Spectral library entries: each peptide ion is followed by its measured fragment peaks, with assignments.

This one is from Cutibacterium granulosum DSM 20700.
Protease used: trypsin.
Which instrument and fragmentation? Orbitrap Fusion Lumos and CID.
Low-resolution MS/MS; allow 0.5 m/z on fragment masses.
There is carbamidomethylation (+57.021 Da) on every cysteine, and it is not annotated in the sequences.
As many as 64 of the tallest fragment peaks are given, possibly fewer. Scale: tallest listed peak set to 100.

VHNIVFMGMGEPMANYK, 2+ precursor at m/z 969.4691
[
410.13  33
428.31  66
464.15  15
563.40  36 = b5
564.38  13 = b5 M+1
569.27  13
659.52  31
660.50  58
670.35  15
698.66  13
710.44  25 = b6
711.43  21
723.41  76 = y6
728.28  13
757.43  14
766.41  13
769.56  19
774.35  18
782.42  12
813.65  16
838.44  19
841.41  38 = b7
842.50  22 = b7 M+1
852.41  13 = y7
854.57  12
856.53  100
857.43  19
870.43  26
871.44  17
882.54  30
898.59  17 = b8
899.49  17
909.42  26 = y8
910.61  29
923.59  13
924.60  18
930.02  16
934.39  14
939.79  23
941.60  44
942.71  14
951.55  69
952.60  53
960.73  15 = precursor-H2O²⁺
981.44  12
1029.67  24 = b9
1030.58  14 = b9 M+1
1040.55  15 = y9
1097.49  67 = y10
1215.73  39 = b11
1227.76  22
1228.62  32 = y11
1229.57  27 = y11 M+1
1375.72  65 = y12
1376.62  16 = y12 M+1
1377.63  16
1474.81  24 = y13
1475.79  14 = y13 M+1
1493.82  13
1510.78  75
1511.78  80
1512.78  26
1629.93  13
1702.89  29
]
ID confidence: fairly confident

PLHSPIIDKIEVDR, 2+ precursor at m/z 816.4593
[
348.14  21 = b3
366.20  34
385.10  7
389.25  10 = y3
390.23  7
400.18  7
407.20  11 = a4
418.17  5
428.32  6
435.19  21 = b4
436.20  6 = b4 M+1
473.99  5
532.08  7
631.29  6 = y5
643.19  10 = y11²⁺
671.37  8
675.77  7
702.67  39 = y12-H2O²⁺
703.46  10
707.87  6
711.69  50 = y12²⁺
723.96  8
725.05  6
740.67  11
741.39  9
756.44  6
758.61  13 = b7
759.48  54 = y6
760.52  25 = y6 M+1
768.34  7
773.14  13
774.23  6
776.36  6
798.58  21
799.41  23
805.52  9
807.33  15 = precursor-H2O²⁺
808.17  100
831.29  7
873.33  11 = b8
874.54  25 = y7
875.34  12 = y7 M+1
973.57  9
974.69  6
987.75  8 = y8
1001.71  14 = b9
1003.17  9
1020.00  8
1111.73  10
1174.65  9
1175.61  9
1197.79  77 = y10
1198.76  57 = y10 M+1
1199.79  29
1210.11  5
1216.78  14
1243.76  10 = b11
1267.89  11
1284.77  34 = y11
1285.84  35
1286.78  10
1457.92  11 = b13
1458.90  13
1459.97  6
]
ID confidence: confident

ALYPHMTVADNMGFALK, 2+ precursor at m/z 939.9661
[
331.26  6 = y3
535.39  9 = y5
543.43  6
566.40  6
581.96  6
599.21  5
637.44  7
649.04  5
666.32  8 = y6
709.06  7 = y13-H2O²⁺
713.38  20 = b6
714.32  13
718.47  17
723.12  7
723.90  5
752.49  6
757.78  13
766.59  100 = y14²⁺
767.58  20
780.49  18 = y7
781.52  11 = y7 M+1
796.28  5
801.69  5
802.72  5
814.45  9 = b7
839.74  9
847.80  14
848.45  16
871.29  7
885.69  7
895.47  18 = y8 or b8-H2O
896.59  16
905.53  8
913.44  10 = b8
915.42  5
918.62  6
922.57  28
923.56  12
931.34  15 = precursor-H2O²⁺
932.06  5
966.57  33 = y9
967.47  12 = y9 M+1
984.44  6 = b9
1021.49  5
1065.66  13 = y10
1066.58  10 = y10 M+1
1099.57  13 = b10
1100.66  8 = b10 M+1
1166.70  28 = y11
1167.69  23 = y11 M+1
1168.57  8
1297.73  21 = y12
1298.72  21 = y12 M+1
1299.71  10
1345.84  5
1401.69  6 = b13
1434.74  7 = y13
1435.79  7 = y13 M+1
1531.80  8 = y14
1532.90  11
1535.68  5
1620.78  7
1643.94  6
1644.98  7
]
ID confidence: confident

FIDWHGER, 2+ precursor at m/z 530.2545
[
173.13  8
175.12  16 = y1
201.12  30
233.13  49 = a2
234.10  7
246.10  15
254.11  14
261.14  17 = b2
272.11  7
274.10  11
287.14  11 = y2-NH3
304.15  7 = y2
342.93  6
345.21  10
361.24  31 = y3
367.41  6
376.17  27 = b3
387.31  22
392.83  9
400.33  28 = y6²⁺
402.31  7
412.27  10
450.81  11
456.71  8 = y7²⁺
473.20  5
481.23  7 = y4-NH3
498.22  45 = y4
499.19  8 = y4 M+1
500.33  14
521.03  27
521.82  96
524.26  8
543.34  5
586.38  24
601.41  13
631.45  21
656.29  6
671.34  5 = a5
672.42  8
674.41  6
684.42  33 = y5
685.48  15 = y5 M+1
686.48  8
687.74  12
688.92  9
699.34  19 = b5
700.21  7 = b5 M+1
702.79  8
732.42  11
769.54  6
772.54  18
773.59  12
787.47  7
789.50  27
799.43  87 = y6
800.41  37 = y6 M+1
813.52  8
819.50  30
820.33  5
842.55  9
860.58  100
885.43  6 = b7
886.50  9
900.48  7
]
ID confidence: confident

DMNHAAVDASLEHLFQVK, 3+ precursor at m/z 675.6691
[
246.13  21 = y2
263.13  14
356.15  16 = y3-H2O
357.16  20 = y3-NH3
374.18  14 = y3
386.15  40
441.78  21
453.30  16
463.74  14
470.22  15 = a4
498.01  62 = b4 or b10-H2O²⁺
507.34  16
521.27  58 = y4
522.27  26 = y4 M+1
541.05  17
569.27  38 = b5
570.22  20
586.41  100 = y10²⁺
587.27  28
593.60  19
631.94  23
634.46  57 = y5
635.47  31 = y5 M+1
636.22  16
637.92  22
640.27  33 = b6
643.95  20 = y11²⁺
647.05  13
696.01  34
729.13  42 = y13²⁺
729.99  18
739.10  34
744.54  16
764.65  65 = y14²⁺
767.55  19
771.55  88 = y6
772.41  53 = y6 M+1
813.71  31
826.50  40 = b15²⁺
827.18  15
832.96  26 = y15²⁺
833.75  35
837.27  13 = b8-NH3
854.30  93 = b8
855.51  38
872.49  13
878.60  16
882.55  15
883.76  13
884.50  13
890.73  61 = b16²⁺
900.60  67 = y7
901.47  47 = y7 M+1
908.08  20
925.28  15 = b9
927.21  21
940.09  21 = b17²⁺
977.18  13
994.51  17
1012.61  17 = b10
1013.59  40 = y8
1014.71  14 = y8 M+1
1088.62  20
1254.68  22 = b12
]
ID confidence: confident